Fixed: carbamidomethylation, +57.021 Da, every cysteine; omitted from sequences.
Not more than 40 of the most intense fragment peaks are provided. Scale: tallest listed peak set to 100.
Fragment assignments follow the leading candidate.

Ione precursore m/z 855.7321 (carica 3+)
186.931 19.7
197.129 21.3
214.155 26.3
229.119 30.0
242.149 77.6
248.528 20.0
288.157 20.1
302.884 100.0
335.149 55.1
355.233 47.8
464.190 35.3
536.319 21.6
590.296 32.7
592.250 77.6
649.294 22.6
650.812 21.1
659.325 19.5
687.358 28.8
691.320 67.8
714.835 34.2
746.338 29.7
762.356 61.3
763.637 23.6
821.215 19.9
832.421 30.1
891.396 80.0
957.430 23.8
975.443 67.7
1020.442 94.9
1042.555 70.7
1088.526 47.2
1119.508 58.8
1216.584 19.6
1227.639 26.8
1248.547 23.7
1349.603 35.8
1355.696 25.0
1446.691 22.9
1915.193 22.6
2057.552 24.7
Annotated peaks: 335.149 -> y2 | 464.190 -> y3 | 592.250 -> y4 | 691.320 -> y5 | 762.356 -> y6 | 891.396 -> y7 | 1020.442 -> y8 | 1119.508 -> y9 | 1248.547 -> y10 | 1349.603 -> y11 | 746.338 -> b6 | 975.443 -> b8 | 1088.526 -> b9 | 1216.584 -> b10 | 659.325 -> b11++ | 1446.691 -> b12 | 957.430 -> b8-H2O | 650.812 -> b11-NH3++ | 714.835 -> b12-H2O++ | 214.155 -> QL-CO internal | 229.119 -> DL internal | 242.149 -> QL internal
Proposed peptide: [Acetyl]-KMESDLTQLQTEVEEAVQECR 75%; else K[Acetyl]MESDLTQLQTEVEEAVQECR 20%
Too few site-determining ions to place the modification firmly.
Source protein: Myosin-6 (Myh6, Q02566)
Protein's organism: Mus musculus
Observed mass: 2564.174 Da

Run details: Material from Mus musculus was analysed. Conditions of this sample: treatment: IgG control pull-down. Protein digestion was performed with trypsin. Fragment spectra were generated by HCD and measured on Q Exactive.